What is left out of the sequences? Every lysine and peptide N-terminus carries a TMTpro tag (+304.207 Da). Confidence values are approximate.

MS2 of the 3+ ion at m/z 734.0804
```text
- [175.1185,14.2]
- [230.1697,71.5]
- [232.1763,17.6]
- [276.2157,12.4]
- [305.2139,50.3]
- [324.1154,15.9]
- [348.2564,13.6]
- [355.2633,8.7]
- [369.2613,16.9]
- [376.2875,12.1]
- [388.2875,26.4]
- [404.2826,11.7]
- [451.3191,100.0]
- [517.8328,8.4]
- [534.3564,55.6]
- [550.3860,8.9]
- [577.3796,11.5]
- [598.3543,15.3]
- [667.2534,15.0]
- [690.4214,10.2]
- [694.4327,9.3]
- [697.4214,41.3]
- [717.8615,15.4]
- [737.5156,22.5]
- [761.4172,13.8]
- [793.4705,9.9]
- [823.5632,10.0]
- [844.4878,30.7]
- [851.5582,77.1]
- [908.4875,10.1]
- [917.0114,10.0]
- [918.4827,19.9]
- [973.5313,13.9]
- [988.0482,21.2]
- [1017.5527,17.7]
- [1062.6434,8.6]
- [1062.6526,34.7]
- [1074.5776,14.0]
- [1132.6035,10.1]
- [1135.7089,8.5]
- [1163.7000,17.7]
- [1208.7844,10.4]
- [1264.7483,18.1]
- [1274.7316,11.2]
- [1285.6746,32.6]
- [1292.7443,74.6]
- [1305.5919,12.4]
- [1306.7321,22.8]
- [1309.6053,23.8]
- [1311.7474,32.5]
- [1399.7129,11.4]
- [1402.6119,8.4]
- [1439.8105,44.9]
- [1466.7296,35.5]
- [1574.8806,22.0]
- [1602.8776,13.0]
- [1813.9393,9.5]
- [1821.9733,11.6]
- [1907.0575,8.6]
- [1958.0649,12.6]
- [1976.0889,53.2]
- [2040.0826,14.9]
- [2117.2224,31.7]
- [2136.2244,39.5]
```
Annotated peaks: 305.2139 -> intact tag; 369.2613 -> b1^2; 451.3191 -> y1; 534.3564 -> y2-CH4SO; 598.3543 -> y2; 697.4214 -> y3-CH4SO; 737.5156 -> b1; 761.4172 -> y3; 823.5632 -> a2; 844.4878 -> y4-CH4SO; 851.5582 -> b2; 908.4875 -> y4; 973.5313 -> y5-CH4SO; 1062.6526 -> b4; 1074.5776 -> y6-CH4SO; 1135.7089 -> a5; 1163.7000 -> b5; 1264.7483 -> a6; 1274.7316 -> b6-H2O; 1285.6746 -> y8-CH4SO; 1292.7443 -> b6; 1399.7129 -> y9-CH4SO; 1439.8105 -> b7; 1574.8806 -> a8; 1602.8776 -> b8
Candidate sequences:
- KNPNTEFYM[+15.9949]K (99%)
Theoretical neutral mass: 2199.2180 Da; Explained intensity: 52%; Observed mass: 2199.219 Da; Residues whose order the peaks leave open: P3-N4

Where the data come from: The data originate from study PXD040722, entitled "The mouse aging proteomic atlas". Organism(s): Mus musculus. Recorded for this sample: strain: C57BL/6J; genotype: wild type; mixed in run: ages 6, 15, 24 and 30 months. Proteins were cut into peptides with trypsin. The mass spectrometer used for acquisition was Orbitrap Fusion Lumos.